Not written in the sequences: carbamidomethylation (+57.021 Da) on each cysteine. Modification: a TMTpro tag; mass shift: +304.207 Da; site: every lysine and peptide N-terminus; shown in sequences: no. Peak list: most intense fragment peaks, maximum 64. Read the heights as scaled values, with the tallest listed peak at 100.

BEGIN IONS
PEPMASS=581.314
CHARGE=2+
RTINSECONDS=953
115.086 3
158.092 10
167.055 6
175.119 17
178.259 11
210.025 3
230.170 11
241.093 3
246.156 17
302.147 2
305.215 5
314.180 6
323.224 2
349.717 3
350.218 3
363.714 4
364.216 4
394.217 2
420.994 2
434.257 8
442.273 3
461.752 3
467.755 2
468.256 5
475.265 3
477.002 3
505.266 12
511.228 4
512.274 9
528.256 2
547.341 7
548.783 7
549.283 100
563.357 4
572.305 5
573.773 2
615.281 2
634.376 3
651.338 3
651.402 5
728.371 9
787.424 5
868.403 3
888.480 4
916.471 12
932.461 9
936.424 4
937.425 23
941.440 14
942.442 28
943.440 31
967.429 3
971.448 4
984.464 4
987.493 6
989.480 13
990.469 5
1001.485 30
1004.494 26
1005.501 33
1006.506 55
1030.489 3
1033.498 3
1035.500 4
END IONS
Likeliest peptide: ELSH[Oxidation]EAR (prob. 0.90)
Molecular formula: C42[13C]7H81N13[15N]2O17
Explained intensity: 18%
Source protein: Myosin-binding protein C, cardiac-type (Mybpc3, O70468)
Species: Mus musculus
Observed mass: 1160.613 Da
Order not shown by the fragments: none
Fragment assignments: 175.119 y1+; 246.156 y2+; 528.256 y4+; 615.281 y5+; 728.371 y6+; 434.257 b1+; 547.341 b2+; 634.376 b3+; 787.424 b4+; 394.217 b4++; 916.471 b5+; 158.092 y1-NH3+; 511.228 y4-NH3+; 888.480 a5+; 572.305 precursor-H2O++; 305.215 cleaved tag

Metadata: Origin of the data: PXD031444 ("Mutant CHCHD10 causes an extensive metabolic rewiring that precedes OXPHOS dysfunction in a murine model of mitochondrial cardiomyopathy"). Species sampled: Mus musculus. The proteins were cleaved with trypsin. How were the spectra acquired? On Orbitrap Fusion Lumos, using HCD.